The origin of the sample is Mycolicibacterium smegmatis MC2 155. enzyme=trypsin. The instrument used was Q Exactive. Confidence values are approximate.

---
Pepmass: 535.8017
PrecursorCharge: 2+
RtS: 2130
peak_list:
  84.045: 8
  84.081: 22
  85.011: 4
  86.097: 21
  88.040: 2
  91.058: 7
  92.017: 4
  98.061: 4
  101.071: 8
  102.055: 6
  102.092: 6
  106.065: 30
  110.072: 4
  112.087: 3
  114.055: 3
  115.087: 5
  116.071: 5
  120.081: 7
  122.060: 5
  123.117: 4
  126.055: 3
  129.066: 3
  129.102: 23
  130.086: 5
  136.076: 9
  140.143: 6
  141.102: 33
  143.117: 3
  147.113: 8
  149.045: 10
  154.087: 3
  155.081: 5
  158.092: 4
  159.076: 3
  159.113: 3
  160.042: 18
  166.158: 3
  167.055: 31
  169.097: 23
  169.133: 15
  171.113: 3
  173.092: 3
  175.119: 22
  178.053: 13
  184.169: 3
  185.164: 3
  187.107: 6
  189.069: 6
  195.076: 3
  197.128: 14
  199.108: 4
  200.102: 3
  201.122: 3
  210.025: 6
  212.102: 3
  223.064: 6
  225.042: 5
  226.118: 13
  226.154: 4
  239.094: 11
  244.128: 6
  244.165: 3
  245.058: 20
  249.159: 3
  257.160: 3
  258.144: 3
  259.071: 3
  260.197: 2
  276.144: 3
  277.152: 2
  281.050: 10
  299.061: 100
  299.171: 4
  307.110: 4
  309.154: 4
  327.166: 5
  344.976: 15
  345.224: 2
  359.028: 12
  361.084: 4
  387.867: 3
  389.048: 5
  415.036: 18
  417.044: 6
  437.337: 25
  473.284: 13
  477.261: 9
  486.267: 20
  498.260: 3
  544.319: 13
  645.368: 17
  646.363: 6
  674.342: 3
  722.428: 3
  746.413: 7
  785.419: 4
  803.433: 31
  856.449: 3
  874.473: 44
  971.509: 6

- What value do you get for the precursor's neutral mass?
  1069.589 Da, calculated as (m/z − 1.00728) × 2.

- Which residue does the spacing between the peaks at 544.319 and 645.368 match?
  The gap comes to 101.049. The residue that fits is threonine (T), residue mass 101.048.

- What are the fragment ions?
    175.119 y1 +R
  345.224 y3 +AV
  473.284 y5 +GA
  544.319 y6 +A
  645.368 y7 +T
  746.413 y8 +T
  803.433 y9 +G
  874.473 y10 +A
  486.267 y11^2 +P
  197.128 b2 +VP
  158.092 y1-17
  257.160 y2-17
  785.419 y9-18
  477.261 y11-18^2
  169.133 a2
  200.102 internal AGA
  226.118 internal PAG
  299.171 internal GAAV
  327.166 internal PAGT
  112.087 imm R-17

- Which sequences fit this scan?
  VPAGTTAGAAVR, 0.99

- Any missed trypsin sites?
  None were missed.

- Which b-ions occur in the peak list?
  b2.

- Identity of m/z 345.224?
  The identity of the m/z 345.224 peak is y3: the last 3 residues (AVR), charge 1+.

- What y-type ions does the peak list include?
  y1, y3, y5, y6, y7, y8, y9, y10 and y11.